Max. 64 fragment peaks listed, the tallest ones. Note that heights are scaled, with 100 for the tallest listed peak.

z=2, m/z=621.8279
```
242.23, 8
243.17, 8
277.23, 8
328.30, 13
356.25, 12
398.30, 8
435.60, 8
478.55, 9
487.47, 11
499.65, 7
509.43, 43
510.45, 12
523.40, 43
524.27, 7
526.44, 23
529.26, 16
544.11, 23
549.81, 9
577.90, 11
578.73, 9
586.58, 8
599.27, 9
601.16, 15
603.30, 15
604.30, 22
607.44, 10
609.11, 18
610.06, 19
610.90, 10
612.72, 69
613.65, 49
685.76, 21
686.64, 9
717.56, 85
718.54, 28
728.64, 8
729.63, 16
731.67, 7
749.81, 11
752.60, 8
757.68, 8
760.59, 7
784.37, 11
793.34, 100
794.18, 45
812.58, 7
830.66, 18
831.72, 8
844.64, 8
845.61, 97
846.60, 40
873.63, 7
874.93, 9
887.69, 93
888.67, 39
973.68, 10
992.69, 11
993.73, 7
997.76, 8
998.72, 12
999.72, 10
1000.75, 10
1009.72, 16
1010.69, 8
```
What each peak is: [(887.69, "y8"), (717.56, "y6"), (612.72, "p-H2O++"), (509.43, "b6-NH3"), (888.67, "y8 isotope"), (718.54, "y6 isotope"), (526.44, "b6"), (830.66, "y7"), (1009.72, "b10"), (328.30, "a4"), (356.25, "b4"), (510.45, "b6-NH3 isotope"), (992.69, "b10-NH3"), (1000.75, "y9"), (1010.69, "b10 isotope"), (831.72, "y7 isotope"), (586.58, "y11++"), (435.60, "y8-H2O++"), (752.60, "b8"), (812.58, "y7-H2O"), (993.73, "b10-NH3 isotope")]
Sequences that fit:
1. AGNIGLPEAWSK	99%
PTMs: none
Intensity explained: 40%
Bonds covered: 7 of 11
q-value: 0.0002
Source protein: Photosystem II CP47 reaction center protein (psbB, C7B2H2)
Residues: 293-304
Taxon: Selaginella moellendorffii
Residues whose order the peaks leave open: G2-N3, P7-E8, A9-W10, S11-K12

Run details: Sample organism: Selaginella moellendorffii. Experimental condition: run type: fraction series; material: green tissue; extract: native protein extract, size exclusion chromatography; fraction: SEC fraction 20. The digestion used trypsin. The data come from Orbitrap Fusion Lumos. Fragment tolerance: 0.5 m/z.